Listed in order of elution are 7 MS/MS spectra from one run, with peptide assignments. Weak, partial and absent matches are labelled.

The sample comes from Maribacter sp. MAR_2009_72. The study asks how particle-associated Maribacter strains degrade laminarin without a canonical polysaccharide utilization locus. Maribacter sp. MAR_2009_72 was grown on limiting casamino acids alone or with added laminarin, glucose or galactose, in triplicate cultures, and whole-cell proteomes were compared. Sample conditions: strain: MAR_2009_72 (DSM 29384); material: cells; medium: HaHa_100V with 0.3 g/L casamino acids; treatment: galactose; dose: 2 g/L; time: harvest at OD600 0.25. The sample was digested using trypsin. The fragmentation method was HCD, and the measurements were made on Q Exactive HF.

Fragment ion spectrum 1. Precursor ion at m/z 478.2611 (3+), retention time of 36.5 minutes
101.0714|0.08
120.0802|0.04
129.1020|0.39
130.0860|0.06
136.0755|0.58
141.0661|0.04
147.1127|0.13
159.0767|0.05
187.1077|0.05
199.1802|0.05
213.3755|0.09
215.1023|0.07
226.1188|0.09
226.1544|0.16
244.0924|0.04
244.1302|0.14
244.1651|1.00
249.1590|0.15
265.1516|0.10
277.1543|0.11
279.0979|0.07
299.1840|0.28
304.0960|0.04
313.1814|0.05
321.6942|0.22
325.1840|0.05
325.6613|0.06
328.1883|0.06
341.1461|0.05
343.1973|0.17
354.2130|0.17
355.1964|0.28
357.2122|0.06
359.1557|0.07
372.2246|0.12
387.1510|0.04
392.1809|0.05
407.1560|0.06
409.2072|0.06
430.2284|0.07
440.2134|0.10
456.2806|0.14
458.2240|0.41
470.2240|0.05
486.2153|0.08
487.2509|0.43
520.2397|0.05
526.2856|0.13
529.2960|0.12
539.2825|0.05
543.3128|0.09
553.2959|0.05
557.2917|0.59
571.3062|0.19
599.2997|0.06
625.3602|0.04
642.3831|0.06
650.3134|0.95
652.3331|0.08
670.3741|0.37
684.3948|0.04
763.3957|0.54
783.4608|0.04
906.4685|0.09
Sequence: VDKDVILYDQPK
Confidence in the match: 0.90
Other candidates: none close
Theoretical neutral mass: 1431.7609 Da | Error: +0.4 ppm
Fragment assignments:
101.0714|0.08 imm Q
120.0802|0.04 ?
129.1020|0.39 y1-H2O
130.0860|0.06 y1-NH3
136.0755|0.58 imm Y
141.0661|0.04 ?
147.1127|0.13 y1
159.0767|0.05 ?
187.1077|0.05 a2
199.1802|0.05 ?
213.3755|0.09 ?
215.1023|0.07 b2
226.1188|0.09 int. QP
226.1544|0.16 y2-H2O
244.0924|0.04 int. DQ
244.1302|0.14 y4 2+
244.1651|1.00 y2
249.1590|0.15 int. LY-CO
265.1516|0.10 ?
277.1543|0.11 int. LY
279.0979|0.07 int. YD
299.1840|0.28 ?
304.0960|0.04 ?
313.1814|0.05 ?
321.6942|0.22 ?
325.1840|0.05 b3-H2O
325.6613|0.06 y5 2+
328.1883|0.06 int. DVI
341.1461|0.05 int. DQP
343.1973|0.17 b3
354.2130|0.17 y3-H2O
355.1964|0.28 y3-NH3
357.2122|0.06 ?
359.1557|0.07 int. DKD
372.2246|0.12 y3
387.1510|0.04 ?
392.1809|0.05 int. LYD
407.1560|0.06 int. YDQ
409.2072|0.06 ?
430.2284|0.07 y7-NH3 2+
440.2134|0.10 b4-H2O
456.2806|0.14 int. KDVI
458.2240|0.41 b4
470.2240|0.05 y4-NH3
486.2153|0.08 ?
487.2509|0.43 y4
520.2397|0.05 int. LYDQ
526.2856|0.13 ?
529.2960|0.12 a5
539.2825|0.05 b5-H2O
543.3128|0.09 ?
553.2959|0.05 ?
557.2917|0.59 b5
571.3062|0.19 ?
599.2997|0.06 ?
625.3602|0.04 ?
642.3831|0.06 a6
650.3134|0.95 y5
652.3331|0.08 ?
670.3741|0.37 b6
684.3948|0.04 ?
763.3957|0.54 y6
783.4608|0.04 b7
906.4685|0.09 ?

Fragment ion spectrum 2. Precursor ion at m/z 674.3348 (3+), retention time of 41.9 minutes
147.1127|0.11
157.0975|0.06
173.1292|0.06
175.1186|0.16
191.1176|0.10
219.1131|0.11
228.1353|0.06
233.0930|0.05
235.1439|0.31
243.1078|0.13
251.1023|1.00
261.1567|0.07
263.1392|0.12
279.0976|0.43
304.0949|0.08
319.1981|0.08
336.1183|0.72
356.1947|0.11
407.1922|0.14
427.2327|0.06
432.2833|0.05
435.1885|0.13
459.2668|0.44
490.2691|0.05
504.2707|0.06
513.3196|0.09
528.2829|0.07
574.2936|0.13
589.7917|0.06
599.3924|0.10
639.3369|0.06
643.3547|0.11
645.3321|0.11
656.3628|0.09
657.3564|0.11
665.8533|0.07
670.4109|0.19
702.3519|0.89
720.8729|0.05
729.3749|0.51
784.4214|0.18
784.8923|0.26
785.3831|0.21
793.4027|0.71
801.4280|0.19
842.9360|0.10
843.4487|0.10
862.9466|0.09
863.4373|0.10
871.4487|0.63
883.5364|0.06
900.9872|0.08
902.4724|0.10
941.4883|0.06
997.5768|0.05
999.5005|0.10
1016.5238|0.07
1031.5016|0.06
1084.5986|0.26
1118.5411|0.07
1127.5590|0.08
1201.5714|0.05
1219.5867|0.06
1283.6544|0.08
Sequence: DYGVQGDRINTVGADGNLR selected as M+1
Confidence in the match: 0.99
Other candidates: none close
Theoretical neutral mass: 2018.9770 Da | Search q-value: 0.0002
Fragment assignments:
147.1127|0.11 ?
157.0975|0.06 int. GV
173.1292|0.06 ?
175.1186|0.16 y1
191.1176|0.10 ?
219.1131|0.11 ?
228.1353|0.06 int. VQ
233.0930|0.05 ?
235.1439|0.31 ?
243.1078|0.13 ?
251.1023|1.00 a2
261.1567|0.07 ?
263.1392|0.12 ?
279.0976|0.43 b2
304.0949|0.08 ?
319.1981|0.08 ?
336.1183|0.72 b3
356.1947|0.11 ?
407.1922|0.14 a4
427.2327|0.06 ?
432.2833|0.05 ?
435.1885|0.13 b4
459.2668|0.44 y4
490.2691|0.05 ?
504.2707|0.06 ?
513.3196|0.09 ?
528.2829|0.07 ?
574.2936|0.13 y5
589.7917|0.06 ?
599.3924|0.10 ?
639.3369|0.06 ?
643.3547|0.11 y12 2+
645.3321|0.11 y6
656.3628|0.09 ?
657.3564|0.11 ?
665.8533|0.07 ?
670.4109|0.19 ?
702.3519|0.89 y7
720.8729|0.05 y14-NH3 2+
729.3749|0.51 y14 2+
784.4214|0.18 ?
784.8923|0.26 y15-NH3 2+
785.3831|0.21 ?
793.4027|0.71 y15 2+
801.4280|0.19 y8
842.9360|0.10 y16 2+
843.4487|0.10 ?
862.9466|0.09 y17-NH3 2+
863.4373|0.10 ?
871.4487|0.63 y17 2+
883.5364|0.06 ?
900.9872|0.08 ?
902.4724|0.10 y9
941.4883|0.06 ?
997.5768|0.05 ?
999.5005|0.10 y10-NH3
1016.5238|0.07 y10
1031.5016|0.06 ?
1084.5986|0.26 ?
1118.5411|0.07 ?
1127.5590|0.08 ?
1201.5714|0.05 b11-H2O
1219.5867|0.06 b11
1283.6544|0.08 ?

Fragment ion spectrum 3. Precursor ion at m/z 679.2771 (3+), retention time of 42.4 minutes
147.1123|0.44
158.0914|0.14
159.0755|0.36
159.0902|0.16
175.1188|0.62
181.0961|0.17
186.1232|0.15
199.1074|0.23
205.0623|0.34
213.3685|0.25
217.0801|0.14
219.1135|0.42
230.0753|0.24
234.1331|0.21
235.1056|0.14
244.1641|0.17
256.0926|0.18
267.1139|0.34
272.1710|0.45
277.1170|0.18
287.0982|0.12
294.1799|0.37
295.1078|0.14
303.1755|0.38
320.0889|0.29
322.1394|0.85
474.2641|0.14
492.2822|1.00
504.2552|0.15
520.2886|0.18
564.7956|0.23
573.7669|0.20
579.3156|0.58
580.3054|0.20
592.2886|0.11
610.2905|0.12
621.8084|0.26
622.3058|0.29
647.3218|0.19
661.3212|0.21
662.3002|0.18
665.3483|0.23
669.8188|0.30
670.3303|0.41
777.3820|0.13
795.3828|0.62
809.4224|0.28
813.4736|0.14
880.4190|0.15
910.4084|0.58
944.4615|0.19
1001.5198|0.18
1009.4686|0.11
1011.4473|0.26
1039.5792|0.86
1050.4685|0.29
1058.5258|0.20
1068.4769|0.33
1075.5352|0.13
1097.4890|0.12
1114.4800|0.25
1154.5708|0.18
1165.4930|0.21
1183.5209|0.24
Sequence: SAYMNDGNN[Deamidated]GTDDTSPTFK
Confidence in the match: 0.55
Other candidates: SAYMN[Deamidated]DGNNGTDDTSPTFK - 0.20; SAYMNDGN[Deamidated]NGTDDTSPTFK - 0.15
Fragment assignments under the best match:
147.1123|0.44 y1
158.0914|0.14 ?
159.0755|0.36 b2
159.0902|0.16 ?
175.1188|0.62 ?
181.0961|0.17 ?
186.1232|0.15 ?
199.1074|0.23 ?
205.0623|0.34 ?
213.3685|0.25 ?
217.0801|0.14 ?
219.1135|0.42 ?
230.0753|0.24 ?
234.1331|0.21 ?
235.1056|0.14 ?
244.1641|0.17 ?
256.0926|0.18 ?
267.1139|0.34 ?
272.1710|0.45 ?
277.1170|0.18 ?
287.0982|0.12 int. NDG
294.1799|0.37 y2
295.1078|0.14 ?
303.1755|0.38 ?
320.0889|0.29 ?
322.1394|0.85 b3
474.2641|0.14 y4-H2O
492.2822|1.00 y4
504.2552|0.15 ?
520.2886|0.18 ?
564.7956|0.23 ?
573.7669|0.20 ?
579.3156|0.58 y5
580.3054|0.20 ?
592.2886|0.11 ?
610.2905|0.12 ?
621.8084|0.26 ?
622.3058|0.29 ?
647.3218|0.19 ?
661.3212|0.21 ?
662.3002|0.18 ?
665.3483|0.23 ?
669.8188|0.30 ?
670.3303|0.41 ?
777.3820|0.13 y7-H2O
795.3828|0.62 y7
809.4224|0.28 ?
813.4736|0.14 ?
880.4190|0.15 ?
910.4084|0.58 y8
944.4615|0.19 ?
1001.5198|0.18 ?
1009.4686|0.11 ?
1011.4473|0.26 y9
1039.5792|0.86 ?
1050.4685|0.29 y10-H2O
1058.5258|0.20 ?
1068.4769|0.33 y10
1075.5352|0.13 ?
1097.4890|0.12 ?
1114.4800|0.25 ?
1154.5708|0.18 ?
1165.4930|0.21 y11-H2O
1183.5209|0.24 y11

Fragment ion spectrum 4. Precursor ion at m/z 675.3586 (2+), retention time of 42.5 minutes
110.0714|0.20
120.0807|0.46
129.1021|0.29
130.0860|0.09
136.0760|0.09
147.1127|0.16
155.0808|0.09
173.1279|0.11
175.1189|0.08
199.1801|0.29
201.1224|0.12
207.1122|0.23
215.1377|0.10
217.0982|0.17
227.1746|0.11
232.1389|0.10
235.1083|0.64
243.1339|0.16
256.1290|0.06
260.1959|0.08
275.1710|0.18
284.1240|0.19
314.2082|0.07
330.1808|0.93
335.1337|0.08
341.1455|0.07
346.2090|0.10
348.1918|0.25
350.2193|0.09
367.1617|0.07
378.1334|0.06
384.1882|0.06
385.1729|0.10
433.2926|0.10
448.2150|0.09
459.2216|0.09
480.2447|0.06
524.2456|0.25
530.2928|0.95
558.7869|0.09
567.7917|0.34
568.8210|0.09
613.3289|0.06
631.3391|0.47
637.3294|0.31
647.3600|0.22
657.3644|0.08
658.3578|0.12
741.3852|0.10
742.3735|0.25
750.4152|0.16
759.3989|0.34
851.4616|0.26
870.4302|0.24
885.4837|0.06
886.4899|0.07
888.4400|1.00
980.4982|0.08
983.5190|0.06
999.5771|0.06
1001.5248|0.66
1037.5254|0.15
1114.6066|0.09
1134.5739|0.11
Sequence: FSIIEQTPSAGAK selected as M+1
Confidence in the match: 0.99
Other candidates: none close
Theoretical neutral mass: 1347.7034 Da | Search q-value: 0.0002
Fragment assignments:
110.0714|0.20 ?
120.0807|0.46 imm F
129.1021|0.29 y1-H2O
130.0860|0.09 y1-NH3
136.0760|0.09 ?
147.1127|0.16 y1
155.0808|0.09 ?
173.1279|0.11 ?
175.1189|0.08 ?
199.1801|0.29 int. II-CO
201.1224|0.12 y2-NH3
207.1122|0.23 a2
215.1377|0.10 int. IE-CO
217.0982|0.17 b2-H2O
227.1746|0.11 int. II
232.1389|0.10 ?
235.1083|0.64 b2
243.1339|0.16 int. IE
256.1290|0.06 int. PSA
260.1959|0.08 ?
275.1710|0.18 y3
284.1240|0.19 ?
314.2082|0.07 int. SII
330.1808|0.93 b3-H2O
335.1337|0.08 ?
341.1455|0.07 ?
346.2090|0.10 y4
348.1918|0.25 b3
350.2193|0.09 ?
367.1617|0.07 ?
378.1334|0.06 ?
384.1882|0.06 int. PSAGA
385.1729|0.10 ?
433.2926|0.10 ?
448.2150|0.09 ?
459.2216|0.09 ?
480.2447|0.06 ?
524.2456|0.25 ?
530.2928|0.95 y6
558.7869|0.09 ?
567.7917|0.34 ?
568.8210|0.09 ?
613.3289|0.06 y7-H2O
631.3391|0.47 y7
637.3294|0.31 ?
647.3600|0.22 ?
657.3644|0.08 ?
658.3578|0.12 ?
741.3852|0.10 y8-H2O
742.3735|0.25 y8-NH3
750.4152|0.16 ?
759.3989|0.34 y8
851.4616|0.26 ?
870.4302|0.24 y9-H2O
885.4837|0.06 ?
886.4899|0.07 ?
888.4400|1.00 y9
980.4982|0.08 ?
983.5190|0.06 y10-H2O
999.5771|0.06 ?
1001.5248|0.66 y10
1037.5254|0.15 ?
1114.6066|0.09 y11
1134.5739|0.11 ?

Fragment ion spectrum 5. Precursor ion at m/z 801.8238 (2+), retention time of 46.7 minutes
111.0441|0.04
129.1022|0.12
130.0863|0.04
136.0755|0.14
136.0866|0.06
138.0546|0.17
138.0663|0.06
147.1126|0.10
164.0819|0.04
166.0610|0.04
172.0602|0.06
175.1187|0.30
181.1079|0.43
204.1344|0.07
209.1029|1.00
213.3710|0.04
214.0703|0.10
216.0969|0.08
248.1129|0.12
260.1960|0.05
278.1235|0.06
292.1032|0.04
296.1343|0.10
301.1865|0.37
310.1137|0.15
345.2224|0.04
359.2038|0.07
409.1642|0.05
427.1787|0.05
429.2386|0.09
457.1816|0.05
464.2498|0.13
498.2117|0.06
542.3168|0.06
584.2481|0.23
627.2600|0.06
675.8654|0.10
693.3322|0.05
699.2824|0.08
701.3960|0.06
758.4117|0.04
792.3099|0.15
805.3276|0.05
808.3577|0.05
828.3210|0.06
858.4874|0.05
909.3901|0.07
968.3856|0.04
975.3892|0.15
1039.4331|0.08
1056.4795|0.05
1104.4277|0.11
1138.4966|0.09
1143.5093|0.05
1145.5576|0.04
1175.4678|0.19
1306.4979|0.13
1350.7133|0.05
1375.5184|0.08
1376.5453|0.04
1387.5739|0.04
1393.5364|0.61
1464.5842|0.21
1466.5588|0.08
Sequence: HASMAEFEDMYDR selected as M+1
Confidence in the match: 0.99
Other candidates: none close
Theoretical neutral mass: 1600.6286 Da | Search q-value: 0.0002
Fragment assignments:
111.0441|0.04 ?
129.1022|0.12 ?
130.0863|0.04 ?
136.0755|0.14 imm Y
136.0866|0.06 ?
138.0546|0.17 ?
138.0663|0.06 ?
147.1126|0.10 ?
164.0819|0.04 ?
166.0610|0.04 ?
172.0602|0.06 ?
175.1187|0.30 y1
181.1079|0.43 a2
204.1344|0.07 ?
209.1029|1.00 b2
213.3710|0.04 ?
214.0703|0.10 ?
216.0969|0.08 ?
248.1129|0.12 ?
260.1960|0.05 ?
278.1235|0.06 b3-H2O
292.1032|0.04 ?
296.1343|0.10 b3
301.1865|0.37 ?
310.1137|0.15 ?
345.2224|0.04 ?
359.2038|0.07 ?
409.1642|0.05 b4-H2O
427.1787|0.05 b4
429.2386|0.09 ?
457.1816|0.05 ?
464.2498|0.13 ?
498.2117|0.06 b5
542.3168|0.06 ?
584.2481|0.23 y4
627.2600|0.06 b6
675.8654|0.10 ?
693.3322|0.05 ?
699.2824|0.08 y5
701.3960|0.06 ?
758.4117|0.04 ?
792.3099|0.15 precursor-H2O 2+
805.3276|0.05 ?
808.3577|0.05 ?
828.3210|0.06 y6
858.4874|0.05 ?
909.3901|0.07 ?
968.3856|0.04 ?
975.3892|0.15 y7
1039.4331|0.08 ?
1056.4795|0.05 ?
1104.4277|0.11 y8
1138.4966|0.09 ?
1143.5093|0.05 ?
1145.5576|0.04 ?
1175.4678|0.19 y9
1306.4979|0.13 y10
1350.7133|0.05 ?
1375.5184|0.08 y11-H2O
1376.5453|0.04 ?
1387.5739|0.04 ?
1393.5364|0.61 y11
1464.5842|0.21 y12
1466.5588|0.08 ?

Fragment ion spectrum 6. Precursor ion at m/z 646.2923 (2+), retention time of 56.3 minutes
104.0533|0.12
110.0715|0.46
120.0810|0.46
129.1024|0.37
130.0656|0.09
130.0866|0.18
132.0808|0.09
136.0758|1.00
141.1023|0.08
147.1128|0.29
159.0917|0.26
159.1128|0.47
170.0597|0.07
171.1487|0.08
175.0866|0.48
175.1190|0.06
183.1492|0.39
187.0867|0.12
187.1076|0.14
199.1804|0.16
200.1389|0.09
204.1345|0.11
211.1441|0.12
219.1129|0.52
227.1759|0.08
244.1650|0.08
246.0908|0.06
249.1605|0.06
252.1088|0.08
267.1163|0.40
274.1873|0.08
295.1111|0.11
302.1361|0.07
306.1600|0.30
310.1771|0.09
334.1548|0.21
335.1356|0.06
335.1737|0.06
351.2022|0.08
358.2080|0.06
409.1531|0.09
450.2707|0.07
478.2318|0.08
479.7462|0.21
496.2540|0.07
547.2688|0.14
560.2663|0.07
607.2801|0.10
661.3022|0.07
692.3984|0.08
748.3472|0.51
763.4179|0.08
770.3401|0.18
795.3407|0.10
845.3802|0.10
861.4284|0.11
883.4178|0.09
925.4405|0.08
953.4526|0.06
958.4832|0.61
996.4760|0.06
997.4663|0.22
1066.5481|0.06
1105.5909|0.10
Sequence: YMNLYEE[Methyl]MGK
Confidence in the match: 0.85
Other candidates: something else - 0.15
Theoretical neutral mass: 1290.5624 Da | Error: +5.9 ppm | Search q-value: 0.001
Fragment assignments:
104.0533|0.12 imm M
110.0715|0.46 ?
120.0810|0.46 ?
129.1024|0.37 y1-H2O
130.0656|0.09 ?
130.0866|0.18 y1-NH3
132.0808|0.09 ?
136.0758|1.00 imm Y
141.1023|0.08 ?
147.1128|0.29 y1
159.0917|0.26 ?
159.1128|0.47 ?
170.0597|0.07 ?
171.1487|0.08 ?
175.0866|0.48 ?
175.1190|0.06 ?
183.1492|0.39 ?
187.0867|0.12 ?
187.1076|0.14 y2-NH3
199.1804|0.16 ?
200.1389|0.09 ?
204.1345|0.11 y2
211.1441|0.12 ?
219.1129|0.52 ?
227.1759|0.08 ?
244.1650|0.08 ?
246.0908|0.06 ?
249.1605|0.06 ?
252.1088|0.08 ?
267.1163|0.40 a2
274.1873|0.08 ?
295.1111|0.11 b2
302.1361|0.07 ?
306.1600|0.30 ?
310.1771|0.09 ?
334.1548|0.21 ?
335.1356|0.06 ?
335.1737|0.06 y3
351.2022|0.08 ?
358.2080|0.06 ?
409.1531|0.09 b3
450.2707|0.07 ?
478.2318|0.08 y4
479.7462|0.21 ?
496.2540|0.07 ?
547.2688|0.14 ?
560.2663|0.07 ?
607.2801|0.10 y5
661.3022|0.07 ?
692.3984|0.08 ?
748.3472|0.51 ?
763.4179|0.08 ?
770.3401|0.18 y6
795.3407|0.10 ?
845.3802|0.10 ?
861.4284|0.11 ?
883.4178|0.09 y7
925.4405|0.08 ?
953.4526|0.06 ?
958.4832|0.61 ?
996.4760|0.06 ?
997.4663|0.22 y8
1066.5481|0.06 ?
1105.5909|0.10 ?

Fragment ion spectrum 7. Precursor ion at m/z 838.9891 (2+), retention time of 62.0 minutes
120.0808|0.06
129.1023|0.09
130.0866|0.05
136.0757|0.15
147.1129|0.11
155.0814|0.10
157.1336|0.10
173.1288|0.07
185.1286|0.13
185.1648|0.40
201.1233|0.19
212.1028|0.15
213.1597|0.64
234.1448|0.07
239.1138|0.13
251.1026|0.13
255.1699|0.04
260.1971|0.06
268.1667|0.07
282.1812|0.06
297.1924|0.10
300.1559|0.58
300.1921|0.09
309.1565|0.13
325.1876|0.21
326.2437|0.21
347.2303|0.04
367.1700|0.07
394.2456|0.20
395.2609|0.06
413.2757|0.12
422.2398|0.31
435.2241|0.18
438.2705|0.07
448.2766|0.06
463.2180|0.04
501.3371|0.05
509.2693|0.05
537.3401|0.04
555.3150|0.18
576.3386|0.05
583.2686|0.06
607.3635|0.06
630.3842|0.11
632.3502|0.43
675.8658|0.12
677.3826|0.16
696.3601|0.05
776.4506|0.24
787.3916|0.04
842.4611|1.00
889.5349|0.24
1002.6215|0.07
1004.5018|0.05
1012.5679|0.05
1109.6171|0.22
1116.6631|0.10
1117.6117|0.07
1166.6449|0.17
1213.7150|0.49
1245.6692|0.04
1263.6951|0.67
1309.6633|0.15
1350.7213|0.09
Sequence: IVLSPGPGIPDEAGLLK selected as M+1
Confidence in the match: 0.90
Other candidates: LVLSPGPGIPDEAGLLK selected as M+1 - 0.10
Theoretical neutral mass: 1674.9556 Da | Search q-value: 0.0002
Fragment assignments under the best match:
120.0808|0.06 ?
129.1023|0.09 y1-H2O
130.0866|0.05 y1-NH3
136.0757|0.15 ?
147.1129|0.11 y1
155.0814|0.10 int. PG
157.1336|0.10 ?
173.1288|0.07 int. LS-CO
185.1286|0.13 ?
185.1648|0.40 a2
201.1233|0.19 int. LS
212.1028|0.15 int. GPG
213.1597|0.64 b2
234.1448|0.07 ?
239.1138|0.13 ?
251.1026|0.13 ?
255.1699|0.04 ?
260.1971|0.06 y2
268.1667|0.07 int. PGI
282.1812|0.06 int. VLS-H2O
297.1924|0.10 ?
300.1559|0.58 ?
300.1921|0.09 int. VLS
309.1565|0.13 int. PGPG
325.1876|0.21 int. GPGI
326.2437|0.21 b3
347.2303|0.04 ?
367.1700|0.07 ?
394.2456|0.20 ?
395.2609|0.06 b4-H2O
413.2757|0.12 b4
422.2398|0.31 int. PGPGI
435.2241|0.18 ?
438.2705|0.07 ?
448.2766|0.06 ?
463.2180|0.04 ?
501.3371|0.05 y5
509.2693|0.05 ?
537.3401|0.04 ?
555.3150|0.18 y11 2+
576.3386|0.05 ?
583.2686|0.06 int. PDEAGL
607.3635|0.06 ?
630.3842|0.11 y6
632.3502|0.43 y13 2+
675.8658|0.12 y14 2+
677.3826|0.16 ?
696.3601|0.05 ?
776.4506|0.24 ?
787.3916|0.04 ?
842.4611|1.00 y8
889.5349|0.24 ?
1002.6215|0.07 ?
1004.5018|0.05 ?
1012.5679|0.05 y10
1109.6171|0.22 y11
1116.6631|0.10 ?
1117.6117|0.07 ?
1166.6449|0.17 y12
1213.7150|0.49 ?
1245.6692|0.04 ?
1263.6951|0.67 y13
1309.6633|0.15 ?
1350.7213|0.09 y14